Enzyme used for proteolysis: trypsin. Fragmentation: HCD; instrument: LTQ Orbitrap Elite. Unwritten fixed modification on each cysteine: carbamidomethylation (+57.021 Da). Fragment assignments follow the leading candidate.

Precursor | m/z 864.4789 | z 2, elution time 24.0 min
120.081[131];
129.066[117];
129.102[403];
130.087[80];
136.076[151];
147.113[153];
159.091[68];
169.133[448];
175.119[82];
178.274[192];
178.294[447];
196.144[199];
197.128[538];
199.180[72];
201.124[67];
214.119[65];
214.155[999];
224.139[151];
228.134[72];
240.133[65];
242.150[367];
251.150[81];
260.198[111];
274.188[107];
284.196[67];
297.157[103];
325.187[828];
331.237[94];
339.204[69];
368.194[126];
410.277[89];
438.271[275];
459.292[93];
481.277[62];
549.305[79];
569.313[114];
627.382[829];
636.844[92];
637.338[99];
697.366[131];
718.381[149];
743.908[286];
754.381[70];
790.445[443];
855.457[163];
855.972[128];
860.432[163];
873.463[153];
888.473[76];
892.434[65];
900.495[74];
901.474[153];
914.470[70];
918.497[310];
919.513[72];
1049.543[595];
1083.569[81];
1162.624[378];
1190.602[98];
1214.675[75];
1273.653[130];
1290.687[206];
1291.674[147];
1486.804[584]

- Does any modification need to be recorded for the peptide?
  The answer is no.

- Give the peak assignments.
  y1 147.113; y2 260.198; y3 331.237; y4 459.292; y6 627.382; y7 790.445; y8 918.497; y9 1049.543; y10 1162.624; y11 1290.687; y13 1486.804; y13++ 743.908; b2 242.150; b3 339.204; b4 438.271; y1-H2O 129.102; y1-NH3 130.087; y8-NH3 901.474; y11-NH3 1273.653; y11-NH3++ 637.338; b2-H2O 224.139; b5-NH3 549.305; b9-H2O 1083.569; a2 214.155; a4 410.277; precursor-NH3++ 855.972; int(PV-CO) 169.133; int(PV) 197.128; int(VQ) 228.134; int(PAQ) 297.157; int(PVQ) 325.187; int(PAQA) 368.194; int(PAQAI) 481.277; int(PVQLM) 569.313; int(PVQLMQ) 697.366; immonium Y 136.076

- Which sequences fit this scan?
  * QIPVQLMQYPAQAIK, probability 0.99

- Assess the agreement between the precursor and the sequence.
  m/z (calc) = 864.4793; error = -0.4 ppm.

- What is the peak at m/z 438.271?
  The peak at m/z 438.271 comes from b4, that is, the first 4 residues (QIPV), charge 1+.

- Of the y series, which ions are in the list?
  y1, y2, y3, y4, y6, y7, y8, y9, y10, y11 and y13.

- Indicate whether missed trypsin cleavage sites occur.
  None present.